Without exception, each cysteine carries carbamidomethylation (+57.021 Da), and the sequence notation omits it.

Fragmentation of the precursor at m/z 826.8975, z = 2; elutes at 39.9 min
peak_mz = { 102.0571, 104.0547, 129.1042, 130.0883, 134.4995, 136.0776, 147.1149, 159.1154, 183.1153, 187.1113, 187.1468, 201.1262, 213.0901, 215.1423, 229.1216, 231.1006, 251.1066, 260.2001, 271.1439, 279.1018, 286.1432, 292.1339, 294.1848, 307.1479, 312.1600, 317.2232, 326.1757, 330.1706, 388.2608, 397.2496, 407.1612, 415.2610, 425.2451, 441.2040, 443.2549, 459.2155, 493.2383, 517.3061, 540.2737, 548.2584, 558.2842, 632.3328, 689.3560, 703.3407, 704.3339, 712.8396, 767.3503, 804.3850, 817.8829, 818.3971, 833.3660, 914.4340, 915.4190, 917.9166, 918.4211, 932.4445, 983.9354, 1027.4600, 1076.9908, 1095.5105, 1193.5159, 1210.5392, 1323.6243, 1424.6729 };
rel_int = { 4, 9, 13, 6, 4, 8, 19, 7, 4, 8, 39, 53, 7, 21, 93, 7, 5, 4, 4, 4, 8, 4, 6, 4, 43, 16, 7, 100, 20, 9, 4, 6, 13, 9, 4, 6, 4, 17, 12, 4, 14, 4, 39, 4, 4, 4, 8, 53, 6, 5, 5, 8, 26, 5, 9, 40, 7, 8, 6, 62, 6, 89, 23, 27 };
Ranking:
* VETLDYQDGDEAGIK [99%]
Elemental formula: C70H109N17O29; Monoisotopic mass: 1651.7577 Da; Error: +13.7 ppm; Explained intensity: 87%; Source protein: Peptide chain release factor 2 (prfB, A0A7Z8G717); Species: Carnobacterium divergens; Observed mass: 1651.780 Da; Order taken from the database: V1-E2
Ions assigned: immonium E 102.0571 | y1-H2O 129.1042 | y1-NH3 130.0883 | immonium Y 136.0776 | y1 147.1149 | internal TL-CO 187.1468 | a2 201.1262 | internal ET-H2O 213.0901 | internal TL 215.1423 | b2 229.1216 | internal ET 231.1006 | internal DY-CO 251.1066 | y2 260.2001 | internal DY 279.1018 | internal YQ 292.1339 | b3-H2O 312.1600 | y3 317.2232 | b3 330.1706 | y4 388.2608 | internal DYQ 407.1612 | a4 415.2610 | b4-H2O 425.2451 | b4 443.2549 | internal ETLD 459.2155 | internal TLDY 493.2383 | y5 517.3061 | b5-H2O 540.2737 | y10 2+ 548.2584 | b5 558.2842 | y6 632.3328 | y7 689.3560 | b6-H2O 703.3407 | y13-NH3 2+ 704.3339 | y13 2+ 712.8396 | y8 804.3850 | y9-H2O 914.4340 | y9-NH3 915.4190 | y9 932.4445 | y10 1095.5105 | y11-NH3 1193.5159 | y11 1210.5392 | y12 1323.6243 | y13 1424.6729

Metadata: Conditions of this sample: material: bacterial cells; medium: meat simulation medium; time: exponential growth phase. The enzyme used for digestion was trypsin. Fragmentation: HCD; instrument: Q Exactive HF-X.